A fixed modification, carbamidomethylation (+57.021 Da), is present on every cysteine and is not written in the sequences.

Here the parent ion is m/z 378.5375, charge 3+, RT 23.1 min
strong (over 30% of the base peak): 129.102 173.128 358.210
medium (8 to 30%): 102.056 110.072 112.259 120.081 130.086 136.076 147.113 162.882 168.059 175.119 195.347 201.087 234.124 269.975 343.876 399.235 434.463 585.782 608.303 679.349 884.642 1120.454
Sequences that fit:
* KGTAPAAENFK (90%)
Molecular formula: C50H80N14O16; Calculated mass: 1132.5877 Da; Precursor mass error: +2.6 ppm; Cleavages seen: 4 of 10; Order taken from the database: K1-A4, A7-F10
Fragment assignments:
- 102.056: imm(E)
- 120.081: imm(F)
- 129.102: y1-H2O+
- 130.086: y1-NH3+
- 147.113: y1+
- 358.210: b4+
- 608.303: y5+
- 679.349: y6+

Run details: Enzymatic digestion was performed using trypsin. The instrument was Q Exactive.